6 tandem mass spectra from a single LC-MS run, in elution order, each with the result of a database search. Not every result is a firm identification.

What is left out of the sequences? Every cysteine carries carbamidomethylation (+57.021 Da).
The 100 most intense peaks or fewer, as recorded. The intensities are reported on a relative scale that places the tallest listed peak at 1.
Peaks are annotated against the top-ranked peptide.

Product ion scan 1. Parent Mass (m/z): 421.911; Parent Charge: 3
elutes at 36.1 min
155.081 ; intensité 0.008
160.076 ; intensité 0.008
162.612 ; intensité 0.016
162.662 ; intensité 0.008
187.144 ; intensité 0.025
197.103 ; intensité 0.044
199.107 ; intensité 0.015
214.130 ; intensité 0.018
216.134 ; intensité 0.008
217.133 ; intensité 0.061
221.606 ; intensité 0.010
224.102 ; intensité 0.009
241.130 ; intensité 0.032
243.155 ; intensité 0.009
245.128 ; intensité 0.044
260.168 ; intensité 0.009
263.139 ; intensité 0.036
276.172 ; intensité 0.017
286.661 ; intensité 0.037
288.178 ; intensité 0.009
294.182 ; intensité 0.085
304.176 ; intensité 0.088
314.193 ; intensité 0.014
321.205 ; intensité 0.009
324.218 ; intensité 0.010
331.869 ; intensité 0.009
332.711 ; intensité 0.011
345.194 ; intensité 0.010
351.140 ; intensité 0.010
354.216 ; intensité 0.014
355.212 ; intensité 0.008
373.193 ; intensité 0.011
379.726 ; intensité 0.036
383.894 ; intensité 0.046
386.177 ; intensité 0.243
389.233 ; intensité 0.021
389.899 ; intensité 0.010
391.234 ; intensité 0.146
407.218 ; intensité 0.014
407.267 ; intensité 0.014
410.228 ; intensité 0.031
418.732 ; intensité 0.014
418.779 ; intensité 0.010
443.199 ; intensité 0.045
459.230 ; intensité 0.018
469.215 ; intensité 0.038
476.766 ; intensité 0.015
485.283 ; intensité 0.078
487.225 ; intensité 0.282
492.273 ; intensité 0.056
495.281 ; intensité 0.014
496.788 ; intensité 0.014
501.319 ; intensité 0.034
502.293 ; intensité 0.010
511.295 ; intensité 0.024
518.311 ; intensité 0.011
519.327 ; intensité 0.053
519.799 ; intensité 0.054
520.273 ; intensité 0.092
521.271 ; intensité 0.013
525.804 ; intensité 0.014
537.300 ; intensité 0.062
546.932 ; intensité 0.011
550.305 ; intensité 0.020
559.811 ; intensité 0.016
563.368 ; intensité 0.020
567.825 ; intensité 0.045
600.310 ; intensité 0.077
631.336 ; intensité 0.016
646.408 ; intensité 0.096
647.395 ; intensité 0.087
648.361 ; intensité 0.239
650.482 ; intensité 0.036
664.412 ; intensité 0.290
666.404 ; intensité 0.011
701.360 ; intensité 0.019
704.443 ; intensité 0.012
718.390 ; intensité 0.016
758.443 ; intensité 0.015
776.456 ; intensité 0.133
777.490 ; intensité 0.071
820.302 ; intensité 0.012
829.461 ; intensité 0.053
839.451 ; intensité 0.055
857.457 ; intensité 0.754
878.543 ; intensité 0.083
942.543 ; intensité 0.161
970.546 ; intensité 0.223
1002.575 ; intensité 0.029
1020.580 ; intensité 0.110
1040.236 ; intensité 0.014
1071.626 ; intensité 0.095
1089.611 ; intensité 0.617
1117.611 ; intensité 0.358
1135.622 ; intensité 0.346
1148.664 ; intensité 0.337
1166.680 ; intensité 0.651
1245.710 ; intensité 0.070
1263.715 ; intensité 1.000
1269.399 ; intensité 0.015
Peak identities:
1263.72 precursor
857.46 b8
1089.61 a10
1117.61 b10
664.41 y5
487.23 b5
386.18 b4
970.55 b9
942.54 a9
646.41 y5-H2O
647.40 y5-NH3
294.18 y2
878.54 y7
600.31 b6
777.49 y6
839.45 b8-H2O
829.46 a8
197.10 b2-NH3
469.22 b5-H2O
563.37 y4
550.31 b10-H2O^2+
701.36 b7
459.23 a5
214.13 b2
276.17 y2-H2O
476.77 b9-H2O^2+
407.27 y3
525.80 y9^2+
332.71 y5^2+
518.31 internal-TRIF
243.16 a3
Sequence: GRGDTLTRIFK [high]

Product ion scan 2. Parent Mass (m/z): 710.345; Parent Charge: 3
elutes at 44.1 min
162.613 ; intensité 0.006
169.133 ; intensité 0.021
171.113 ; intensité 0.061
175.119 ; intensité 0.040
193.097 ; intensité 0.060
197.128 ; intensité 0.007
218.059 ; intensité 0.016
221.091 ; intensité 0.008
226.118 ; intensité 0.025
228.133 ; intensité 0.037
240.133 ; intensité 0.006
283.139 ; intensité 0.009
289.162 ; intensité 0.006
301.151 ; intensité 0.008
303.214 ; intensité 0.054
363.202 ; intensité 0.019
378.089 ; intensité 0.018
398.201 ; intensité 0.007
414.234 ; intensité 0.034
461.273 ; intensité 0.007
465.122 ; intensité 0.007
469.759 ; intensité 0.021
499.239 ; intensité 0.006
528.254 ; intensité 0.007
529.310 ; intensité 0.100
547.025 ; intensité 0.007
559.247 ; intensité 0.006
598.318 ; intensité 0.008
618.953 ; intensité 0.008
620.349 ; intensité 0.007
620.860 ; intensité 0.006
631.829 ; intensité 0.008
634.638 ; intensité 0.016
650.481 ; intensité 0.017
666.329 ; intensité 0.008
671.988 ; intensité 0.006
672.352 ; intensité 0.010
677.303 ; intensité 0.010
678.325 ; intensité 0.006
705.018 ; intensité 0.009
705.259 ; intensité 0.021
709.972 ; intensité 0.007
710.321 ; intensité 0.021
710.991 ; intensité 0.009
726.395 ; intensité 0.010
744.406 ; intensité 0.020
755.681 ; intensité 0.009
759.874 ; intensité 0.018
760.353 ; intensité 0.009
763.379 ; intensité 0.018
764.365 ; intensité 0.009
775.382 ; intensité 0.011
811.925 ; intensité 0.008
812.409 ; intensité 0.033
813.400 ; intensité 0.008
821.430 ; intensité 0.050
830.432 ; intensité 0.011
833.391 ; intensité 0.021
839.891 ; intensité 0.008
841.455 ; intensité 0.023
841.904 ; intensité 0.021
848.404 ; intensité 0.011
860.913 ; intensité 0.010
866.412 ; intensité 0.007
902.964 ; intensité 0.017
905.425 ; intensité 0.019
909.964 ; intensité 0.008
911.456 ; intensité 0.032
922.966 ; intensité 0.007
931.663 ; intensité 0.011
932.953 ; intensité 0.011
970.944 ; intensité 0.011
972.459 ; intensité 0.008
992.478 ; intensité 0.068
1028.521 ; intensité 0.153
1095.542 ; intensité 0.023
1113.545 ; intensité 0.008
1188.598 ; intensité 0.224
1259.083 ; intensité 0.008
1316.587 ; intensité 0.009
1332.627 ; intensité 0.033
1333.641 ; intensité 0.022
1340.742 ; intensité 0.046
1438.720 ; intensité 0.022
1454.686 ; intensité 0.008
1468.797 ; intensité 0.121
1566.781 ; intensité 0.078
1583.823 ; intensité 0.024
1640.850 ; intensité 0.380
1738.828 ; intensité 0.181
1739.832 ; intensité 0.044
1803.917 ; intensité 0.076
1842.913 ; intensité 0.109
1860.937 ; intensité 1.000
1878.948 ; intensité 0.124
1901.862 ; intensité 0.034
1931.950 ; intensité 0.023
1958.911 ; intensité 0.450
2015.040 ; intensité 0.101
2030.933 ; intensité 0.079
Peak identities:
1860.94 y16-H3PO4
1958.91 y16
1640.85 y14-H3PO4
1738.83 y14
1468.80 y12-H3PO4
529.31 y4
1566.78 y12
1803.92 y15-H3PO4
171.11 b2
193.10 internal-GY-CO
303.21 y2
1340.74 y11-H3PO4
1739.83 y14 iso1
175.12 y1
228.13 b3
1583.82 y13-H3PO4
1438.72 y11
634.64 y15^3+
775.38 y12-NH3^2+
860.91 y14-H2O^2+
221.09 internal-GY
620.35 y10-H3PO4^2+
Sequence: AVGYGDQTMLVQRT[+79.9663]PEKR [medium]; or AVGYGDQT[+79.9663]MLVQRTPEKR [very low]
Positional isomers that this scan does not fully resolve.

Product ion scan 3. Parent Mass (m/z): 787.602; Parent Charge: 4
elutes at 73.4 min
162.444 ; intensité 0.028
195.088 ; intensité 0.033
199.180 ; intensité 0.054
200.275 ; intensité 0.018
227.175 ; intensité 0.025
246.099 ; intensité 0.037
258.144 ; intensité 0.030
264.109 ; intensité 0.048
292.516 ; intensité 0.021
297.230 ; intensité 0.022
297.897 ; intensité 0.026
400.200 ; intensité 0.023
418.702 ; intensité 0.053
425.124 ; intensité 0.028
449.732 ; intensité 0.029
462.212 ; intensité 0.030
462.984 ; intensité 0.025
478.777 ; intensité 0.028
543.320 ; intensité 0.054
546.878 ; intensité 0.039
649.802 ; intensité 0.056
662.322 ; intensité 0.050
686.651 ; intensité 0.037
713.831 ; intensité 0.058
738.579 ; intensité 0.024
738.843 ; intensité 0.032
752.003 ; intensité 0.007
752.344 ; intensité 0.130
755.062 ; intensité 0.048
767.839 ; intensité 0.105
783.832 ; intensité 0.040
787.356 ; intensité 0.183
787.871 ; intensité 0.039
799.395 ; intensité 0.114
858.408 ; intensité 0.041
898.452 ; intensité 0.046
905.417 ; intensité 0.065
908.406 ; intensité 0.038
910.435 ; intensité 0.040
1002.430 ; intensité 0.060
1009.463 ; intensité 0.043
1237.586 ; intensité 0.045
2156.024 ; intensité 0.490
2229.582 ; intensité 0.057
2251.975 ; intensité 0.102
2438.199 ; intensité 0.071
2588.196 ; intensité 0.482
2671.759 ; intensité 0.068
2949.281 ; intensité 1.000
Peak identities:
2949.28 y24
2588.20 y21
799.40 y6
662.32 y5
898.45 y7
1237.59 y20-NH3^2+
195.09 internal-HG
258.14 y2-NH3
462.21 b5-H3PO4
449.73 y7^2+
400.20 y6^2+
Sequence: TPHGS[+79.9663]PPMYNSDREPDFLQVHNCIQK [very low]; or T[+79.9663]PHGSPPMYNSDREPDFLQVHNCIQK [very low]
Positional isomers that this scan does not fully resolve.

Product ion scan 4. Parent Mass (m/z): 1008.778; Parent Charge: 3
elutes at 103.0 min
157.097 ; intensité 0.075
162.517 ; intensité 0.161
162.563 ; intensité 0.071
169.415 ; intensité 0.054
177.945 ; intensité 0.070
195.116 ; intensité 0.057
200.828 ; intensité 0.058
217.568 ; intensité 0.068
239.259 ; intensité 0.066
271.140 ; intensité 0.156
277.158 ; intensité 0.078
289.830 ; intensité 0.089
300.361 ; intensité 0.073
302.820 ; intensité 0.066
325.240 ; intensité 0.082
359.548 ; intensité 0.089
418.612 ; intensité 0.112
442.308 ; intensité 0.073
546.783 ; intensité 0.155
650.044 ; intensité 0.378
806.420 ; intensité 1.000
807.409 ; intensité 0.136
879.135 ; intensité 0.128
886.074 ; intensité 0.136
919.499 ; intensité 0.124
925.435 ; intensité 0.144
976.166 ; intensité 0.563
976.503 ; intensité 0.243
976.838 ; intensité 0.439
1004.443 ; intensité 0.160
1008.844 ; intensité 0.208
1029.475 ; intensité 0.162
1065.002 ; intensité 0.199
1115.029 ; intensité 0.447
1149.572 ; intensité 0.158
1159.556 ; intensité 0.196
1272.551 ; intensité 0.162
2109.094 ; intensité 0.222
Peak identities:
806.42 y7
1065.00 y19^2+
1029.48 y18^2+
1004.44 b19-H3PO4^2+
1149.57 y10
271.14 b3
919.50 y8
157.10 b2
Sequence: GVNLS[+79.9663]ESEAEQDGDHNITELPQVYSGR [low]; or GVNLSES[+79.9663]EAEQDGDHNITELPQVYSGR [very low]
Positional isomers that this scan does not fully resolve.

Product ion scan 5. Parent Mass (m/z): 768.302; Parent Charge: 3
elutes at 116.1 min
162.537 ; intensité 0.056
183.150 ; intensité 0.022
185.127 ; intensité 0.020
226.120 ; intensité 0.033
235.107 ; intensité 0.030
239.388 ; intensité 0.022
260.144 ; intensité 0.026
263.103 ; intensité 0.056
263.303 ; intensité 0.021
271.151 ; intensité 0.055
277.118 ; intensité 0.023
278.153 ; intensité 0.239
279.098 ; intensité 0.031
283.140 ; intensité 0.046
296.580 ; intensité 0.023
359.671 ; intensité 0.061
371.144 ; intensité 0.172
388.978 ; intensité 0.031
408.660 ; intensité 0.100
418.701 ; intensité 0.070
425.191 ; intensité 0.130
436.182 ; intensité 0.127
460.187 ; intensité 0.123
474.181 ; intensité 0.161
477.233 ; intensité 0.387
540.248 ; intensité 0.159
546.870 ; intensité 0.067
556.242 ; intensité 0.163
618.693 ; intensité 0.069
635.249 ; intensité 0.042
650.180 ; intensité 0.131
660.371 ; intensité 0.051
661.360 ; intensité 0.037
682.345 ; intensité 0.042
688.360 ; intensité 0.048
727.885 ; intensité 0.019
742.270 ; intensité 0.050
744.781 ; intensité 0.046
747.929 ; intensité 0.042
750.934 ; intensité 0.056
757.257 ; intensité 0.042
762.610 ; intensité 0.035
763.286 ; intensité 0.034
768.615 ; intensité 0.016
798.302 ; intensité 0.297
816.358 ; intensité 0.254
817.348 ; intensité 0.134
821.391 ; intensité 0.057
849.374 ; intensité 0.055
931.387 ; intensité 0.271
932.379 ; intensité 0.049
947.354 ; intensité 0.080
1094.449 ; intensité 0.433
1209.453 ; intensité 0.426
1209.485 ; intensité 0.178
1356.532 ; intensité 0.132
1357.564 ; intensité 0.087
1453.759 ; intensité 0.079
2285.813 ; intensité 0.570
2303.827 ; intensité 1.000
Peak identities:
1094.45 y8
1209.45 b10
477.23 b4-H3PO4
798.30 b7-H2O
931.39 y7
816.36 y6
278.15 y2
1209.49 y9
371.14 b6-H2O^2+
556.24 b10-H3PO4^2+
474.18 b8^2+
540.25 y4
1356.53 y10
425.19 b8-H3PO4^2+
408.66 b7^2+
947.35 b8
359.67 b7-H3PO4^2+
263.10 internal-FD
849.37 b8-H3PO4
271.15 b2
742.27 b6-NH3
635.25 internal-PSGMFD
279.10 internal-DY
235.11 internal-FD-CO
260.14 y2-H2O
277.12 internal-FE
Sequence: NRHS[+79.9663]PSGMFDYDFEFDMK [high]

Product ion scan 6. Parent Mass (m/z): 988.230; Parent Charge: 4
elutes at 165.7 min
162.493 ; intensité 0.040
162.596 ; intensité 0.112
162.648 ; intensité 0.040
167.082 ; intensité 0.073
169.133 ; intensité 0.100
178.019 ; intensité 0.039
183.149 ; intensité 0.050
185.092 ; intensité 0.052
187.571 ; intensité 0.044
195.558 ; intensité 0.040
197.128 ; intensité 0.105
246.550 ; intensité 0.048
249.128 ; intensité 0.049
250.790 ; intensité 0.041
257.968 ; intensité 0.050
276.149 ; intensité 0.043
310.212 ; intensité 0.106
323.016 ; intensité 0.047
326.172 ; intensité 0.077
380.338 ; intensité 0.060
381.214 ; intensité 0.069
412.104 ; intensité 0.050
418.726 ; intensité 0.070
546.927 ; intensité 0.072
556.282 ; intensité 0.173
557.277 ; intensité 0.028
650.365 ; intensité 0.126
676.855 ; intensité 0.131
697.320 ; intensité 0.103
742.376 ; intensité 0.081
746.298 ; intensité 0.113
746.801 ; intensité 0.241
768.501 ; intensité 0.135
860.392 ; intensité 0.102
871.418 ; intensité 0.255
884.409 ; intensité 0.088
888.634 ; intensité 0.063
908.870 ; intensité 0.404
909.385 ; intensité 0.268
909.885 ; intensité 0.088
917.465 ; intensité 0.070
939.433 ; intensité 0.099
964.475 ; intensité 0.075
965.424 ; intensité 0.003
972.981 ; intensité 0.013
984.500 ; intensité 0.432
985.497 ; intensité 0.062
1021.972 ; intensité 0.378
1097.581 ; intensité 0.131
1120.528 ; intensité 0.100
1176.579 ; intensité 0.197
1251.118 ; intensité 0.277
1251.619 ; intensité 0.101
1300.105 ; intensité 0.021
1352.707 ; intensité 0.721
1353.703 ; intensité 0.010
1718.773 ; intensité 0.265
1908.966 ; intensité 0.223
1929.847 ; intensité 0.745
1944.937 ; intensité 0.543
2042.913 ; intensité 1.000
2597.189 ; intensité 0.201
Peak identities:
2042.91 b16
1929.85 b15
1352.71 y12
1944.94 b16-H3PO4
984.50 y8
908.87 b14^2+
1021.97 b16^2+
1718.77 b14-H3PO4
871.42 y7
1176.58 b19^2+
556.28 internal-PVLMD
1097.58 y9
676.86 y12^2+
746.30 b11^2+
310.21 internal-LPV
197.13 internal-PV
697.32 b11-H3PO4^2+
169.13 internal-PV-CO
742.38 y6
326.17 internal-PLD
167.08 internal-PS-H2O
985.50 y8 iso1
185.09 internal-PS
972.98 b16-H3PO4^2+
1353.70 y12 iso1
965.42 b15^2+
Sequence: RRQSFS[+79.9663]FEDEEPLDLLPVLMDPSALLEDTHIEK [low]; or RRQS[+79.9663]FSFEDEEPLDLLPVLMDPSALLEDTHIEK [low]
Positional isomers that this scan does not fully resolve.

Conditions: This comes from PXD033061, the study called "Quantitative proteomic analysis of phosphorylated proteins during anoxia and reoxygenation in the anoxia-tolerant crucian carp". Sample origin: Carassius carassius. The sample: material: brain; extract: phosphopeptides (TiO2 enrichment). The proteins were cleaved with trypsin. Instrument used: Q Exactive.